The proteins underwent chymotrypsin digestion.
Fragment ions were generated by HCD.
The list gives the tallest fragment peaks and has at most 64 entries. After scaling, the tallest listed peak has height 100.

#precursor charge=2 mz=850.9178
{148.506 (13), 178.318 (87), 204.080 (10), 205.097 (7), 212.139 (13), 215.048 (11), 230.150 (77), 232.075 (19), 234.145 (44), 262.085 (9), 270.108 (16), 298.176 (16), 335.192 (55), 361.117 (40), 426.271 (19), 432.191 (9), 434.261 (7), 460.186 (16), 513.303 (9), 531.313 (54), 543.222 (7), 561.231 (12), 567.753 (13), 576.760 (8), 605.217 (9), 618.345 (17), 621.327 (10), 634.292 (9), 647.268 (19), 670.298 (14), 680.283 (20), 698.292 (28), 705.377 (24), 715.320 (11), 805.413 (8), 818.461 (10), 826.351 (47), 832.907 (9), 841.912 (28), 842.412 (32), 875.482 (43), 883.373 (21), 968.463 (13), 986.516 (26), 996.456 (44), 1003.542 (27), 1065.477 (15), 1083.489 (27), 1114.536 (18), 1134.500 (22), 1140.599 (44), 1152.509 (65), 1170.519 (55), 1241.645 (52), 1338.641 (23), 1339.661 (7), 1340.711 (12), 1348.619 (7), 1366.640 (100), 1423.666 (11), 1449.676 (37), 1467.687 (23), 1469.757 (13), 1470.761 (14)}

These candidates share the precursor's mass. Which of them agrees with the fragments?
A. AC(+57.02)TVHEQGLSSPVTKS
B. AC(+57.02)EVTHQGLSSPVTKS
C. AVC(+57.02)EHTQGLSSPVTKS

The answer is B.

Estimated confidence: 99%
Fragment matches: b13 1366.640; int(TK) 230.150; b11-H2O 1152.509; b11 1170.519; y3 335.192; y5 531.313; y12 1241.645; b7 826.351; b9 996.456; y11 1140.599; y2 234.145; y9 875.482; b3 361.117; b14-H2O 1449.676; p-H2O 2+ isotope 842.412; p-H2O 2+ 841.912; b6 698.292; b10 1083.489; y10 1003.542; y10-NH3 986.516; y7 705.377; a13 1338.641; b14 1467.687; b8 883.373; b6-H2O 680.283; b2 232.075; int(PVTK) 426.271; y6 618.345; int(PVT) 298.176; b4 460.186; b10-H2O 1065.477; a6 670.298; y14 isotope 1470.761; y14 1469.757; int(TK-H2O) 212.139; a9 968.463; y13 1340.711; b5 561.231; y8 818.461; y12 2+ 621.327; a2 204.080; a4 432.191; b12 2+ 634.292; y5-H2O 513.303; b11-H2O 2+ 576.760; b5-H2O 543.222; y4 434.261; b13-H2O 1348.619